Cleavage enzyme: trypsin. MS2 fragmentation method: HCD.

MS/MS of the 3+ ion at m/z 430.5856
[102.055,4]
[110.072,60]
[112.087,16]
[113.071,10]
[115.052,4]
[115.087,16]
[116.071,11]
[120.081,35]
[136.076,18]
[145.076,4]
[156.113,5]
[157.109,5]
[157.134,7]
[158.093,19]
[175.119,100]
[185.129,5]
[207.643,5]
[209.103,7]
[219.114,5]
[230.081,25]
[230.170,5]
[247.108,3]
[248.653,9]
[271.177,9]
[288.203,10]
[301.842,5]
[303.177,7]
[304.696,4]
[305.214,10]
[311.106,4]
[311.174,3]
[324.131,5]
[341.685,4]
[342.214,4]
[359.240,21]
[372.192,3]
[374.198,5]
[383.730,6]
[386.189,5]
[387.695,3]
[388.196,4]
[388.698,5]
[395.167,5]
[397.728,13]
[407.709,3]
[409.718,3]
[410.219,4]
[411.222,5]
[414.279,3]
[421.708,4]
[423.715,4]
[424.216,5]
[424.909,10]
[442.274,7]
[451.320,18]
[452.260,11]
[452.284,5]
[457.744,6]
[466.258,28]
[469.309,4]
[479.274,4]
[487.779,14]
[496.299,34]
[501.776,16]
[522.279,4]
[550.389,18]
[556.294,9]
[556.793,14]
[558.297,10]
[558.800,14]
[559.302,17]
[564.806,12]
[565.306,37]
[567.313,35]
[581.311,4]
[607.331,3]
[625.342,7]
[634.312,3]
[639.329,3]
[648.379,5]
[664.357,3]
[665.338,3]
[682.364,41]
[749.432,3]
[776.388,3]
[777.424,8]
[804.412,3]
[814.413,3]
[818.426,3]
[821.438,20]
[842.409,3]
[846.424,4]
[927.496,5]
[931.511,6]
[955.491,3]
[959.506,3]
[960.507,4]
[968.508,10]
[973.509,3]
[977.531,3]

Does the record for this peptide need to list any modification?
Yes. Modification(s): a TMTpro tag on the N-terminus.

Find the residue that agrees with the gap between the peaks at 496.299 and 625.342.
The two peaks differ by 129.043; this matches glutamate (E), residue mass 129.043.

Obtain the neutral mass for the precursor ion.
First m/z − 1.00728, then × 3: 1288.735 Da.

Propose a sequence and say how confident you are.
[TMTpro]-FRGEHALR
Estimated probability: 99%
Runners-up: nothing close

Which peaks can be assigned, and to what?
* 102.055 = imm(E)
* 110.072 = imm(H)
* 112.087 = imm(R-NH3)
* 120.081 = imm(F)
* 157.109 = y1-H2O
* 157.134 = AL-CO internal
* 158.093 = y1-NH3
* 175.119 = y1
* 185.129 = AL internal
* 209.103 = HA internal
* 248.653 = y4^2
* 271.177 = y2-NH3
* 288.203 = y2
* 304.696 = b2^2
* 305.214 = tag ion
* 324.131 = GEH internal
* 341.685 = y6^2
* 342.214 = y3-NH3
* 359.240 = y3
* 395.167 = GEHA internal
* 397.728 = b4^2
* 411.222 = y7-NH3^2
* 424.909 = p-NH3^3
* 452.284 = b1
* 457.744 = b5-NH3^2
* 466.258 = b5^2
* 479.274 = y4-NH3
* 496.299 = y4
* 501.776 = b6^2
* 607.331 = y5-H2O
* 625.342 = y5
* 648.379 = b3-NH3
* 664.357 = y6-H2O
* 665.338 = y6-NH3
* 682.364 = y6
* 777.424 = b4-NH3
* 821.438 = y7-NH3
* 931.511 = b5

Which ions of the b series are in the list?
b1, b2, b4, b5 and b6.

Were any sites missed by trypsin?
missed=1; after R2.

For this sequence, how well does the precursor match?
Theoretical m/z = 430.5848, thus error = +1.9 ppm.